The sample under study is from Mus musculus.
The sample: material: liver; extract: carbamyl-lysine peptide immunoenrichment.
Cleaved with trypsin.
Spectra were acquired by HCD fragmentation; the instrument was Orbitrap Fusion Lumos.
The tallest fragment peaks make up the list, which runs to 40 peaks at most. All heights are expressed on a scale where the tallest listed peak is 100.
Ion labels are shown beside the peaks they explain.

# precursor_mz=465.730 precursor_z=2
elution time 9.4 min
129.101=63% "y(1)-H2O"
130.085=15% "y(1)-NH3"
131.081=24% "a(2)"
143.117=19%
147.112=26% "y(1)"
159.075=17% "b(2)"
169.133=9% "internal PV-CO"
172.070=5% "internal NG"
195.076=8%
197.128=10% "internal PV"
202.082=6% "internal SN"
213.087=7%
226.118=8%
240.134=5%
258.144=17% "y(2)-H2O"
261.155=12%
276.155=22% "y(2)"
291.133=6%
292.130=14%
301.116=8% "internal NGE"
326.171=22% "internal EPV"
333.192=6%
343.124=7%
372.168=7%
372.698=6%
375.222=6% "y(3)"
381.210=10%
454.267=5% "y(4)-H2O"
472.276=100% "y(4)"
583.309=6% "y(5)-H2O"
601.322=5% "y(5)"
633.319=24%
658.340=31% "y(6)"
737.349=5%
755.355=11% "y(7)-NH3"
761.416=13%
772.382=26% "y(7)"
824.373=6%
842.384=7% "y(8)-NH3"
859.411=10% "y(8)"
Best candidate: ASNGEPVEK
How sure: very strong, 99%
Other contenders: none close
Mods: none
Molecular formula: C38H63N11O16
Share of listed intensity explained: 73%
Bonds covered: 8 of 8
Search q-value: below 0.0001
Protein match: Migration and invasion enhancer 1 (Mien1, Q9CQ86)
Protein positions: 96-104
Species: Mus musculus
Neutral mass: 929.445 Da